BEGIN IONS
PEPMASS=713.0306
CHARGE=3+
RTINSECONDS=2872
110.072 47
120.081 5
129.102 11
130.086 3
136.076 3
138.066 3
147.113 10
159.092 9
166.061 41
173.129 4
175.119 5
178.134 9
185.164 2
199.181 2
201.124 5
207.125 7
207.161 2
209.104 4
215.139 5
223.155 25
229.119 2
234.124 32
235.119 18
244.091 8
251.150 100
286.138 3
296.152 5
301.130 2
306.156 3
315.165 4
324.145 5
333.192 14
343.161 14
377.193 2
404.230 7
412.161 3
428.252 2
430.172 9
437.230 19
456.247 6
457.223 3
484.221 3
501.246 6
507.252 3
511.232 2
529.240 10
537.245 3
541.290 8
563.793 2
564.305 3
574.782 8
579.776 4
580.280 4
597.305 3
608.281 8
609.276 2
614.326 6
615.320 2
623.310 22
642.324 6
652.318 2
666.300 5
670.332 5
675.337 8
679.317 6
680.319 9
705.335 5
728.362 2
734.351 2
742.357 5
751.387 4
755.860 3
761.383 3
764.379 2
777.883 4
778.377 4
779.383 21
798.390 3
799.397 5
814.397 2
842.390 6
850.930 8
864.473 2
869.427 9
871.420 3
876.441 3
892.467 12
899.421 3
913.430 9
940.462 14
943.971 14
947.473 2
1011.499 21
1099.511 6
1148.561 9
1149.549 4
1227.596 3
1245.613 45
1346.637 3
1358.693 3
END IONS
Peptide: LHWGGEVIPHAAAQEHAWK
Probability correct: 99%
Chemical formula: C99H141N29O25 | Calculated mass: 2136.0653 Da | Error: +2.2 ppm | Backbone bonds with an ion: 16 of 18 | Species: Homo sapiens
Identified fragments: immonium H (110.072); y1-H2O+ (129.102); y1-NH3+ (130.086); y1+ (147.113); immonium W (159.092); internal EV-CO (201.124); internal PH-CO (207.125); internal HA (209.104); a2+ (223.155); internal EV (229.119); internal PH (235.119); internal GGE (244.091); b2+ (251.150); internal GEV (286.138); internal HW-CO (296.152); internal WGG (301.130); internal PHA (306.156); internal HW (324.145); y2+ (333.192); internal GGEV (343.161); internal PHAA (377.193); y3+ (404.230); internal WGGE (430.172); b3+ (437.230); y4+ (541.290); b10++ (563.793); y10++ (574.782); y11++ (623.310); y5-H2O+ (652.318); y5+ (670.332); y18+++ (675.337); b6+ (680.319); a7+ (751.387); b7+ (779.383); y6+ (798.390); y16++ (850.930); a8+ (864.473); y7+ (869.427); b8+ (892.467); y8+ (940.462); y17++ (943.971); y9+ (1011.499); y10+ (1148.561); y11-H2O+ (1227.596); y11+ (1245.613); y12+ (1358.693)

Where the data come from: Organism of origin: Homo sapiens. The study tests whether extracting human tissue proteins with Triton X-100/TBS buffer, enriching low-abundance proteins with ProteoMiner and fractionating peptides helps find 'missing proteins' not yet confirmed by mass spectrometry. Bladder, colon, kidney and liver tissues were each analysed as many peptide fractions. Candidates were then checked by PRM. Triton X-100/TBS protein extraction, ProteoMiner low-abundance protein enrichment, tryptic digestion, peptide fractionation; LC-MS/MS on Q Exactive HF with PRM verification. Experimental condition: material: liver tissue; method: LC-MS/MS, Q Exactive HF. The protease used was trypsin. Fragmented by HCD.